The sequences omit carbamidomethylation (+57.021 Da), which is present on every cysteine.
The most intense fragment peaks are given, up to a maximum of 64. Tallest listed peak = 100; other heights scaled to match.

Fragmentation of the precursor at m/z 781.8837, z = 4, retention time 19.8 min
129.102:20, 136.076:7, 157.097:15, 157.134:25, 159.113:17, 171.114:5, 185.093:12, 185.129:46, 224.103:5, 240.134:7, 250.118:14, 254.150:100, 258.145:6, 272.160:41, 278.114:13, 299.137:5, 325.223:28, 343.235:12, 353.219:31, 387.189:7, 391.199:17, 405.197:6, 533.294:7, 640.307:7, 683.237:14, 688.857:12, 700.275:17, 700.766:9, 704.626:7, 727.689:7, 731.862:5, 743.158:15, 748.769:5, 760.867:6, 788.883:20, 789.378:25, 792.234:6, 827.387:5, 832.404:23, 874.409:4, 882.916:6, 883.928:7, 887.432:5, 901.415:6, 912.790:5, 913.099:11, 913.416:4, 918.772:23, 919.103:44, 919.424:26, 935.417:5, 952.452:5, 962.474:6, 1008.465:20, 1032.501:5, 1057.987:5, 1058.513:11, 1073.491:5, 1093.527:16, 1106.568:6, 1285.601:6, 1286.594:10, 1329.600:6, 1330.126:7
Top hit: none found
Neutral mass: 3123.506 Da

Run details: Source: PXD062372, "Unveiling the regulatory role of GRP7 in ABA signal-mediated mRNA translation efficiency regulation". In terms of species, the sample is from Arabidopsis thaliana. Experimental condition: material: seedlings, 3 days old; strain: Col-0; genotype: pACTIN2::FLAG-eL18y transgenic; extract: anti-FLAG immunoprecipitate; method: in-gel digest, nanoLC-MS/MS Q Exactive. The protease here was trypsin. MS/MS fragmentation: HCD.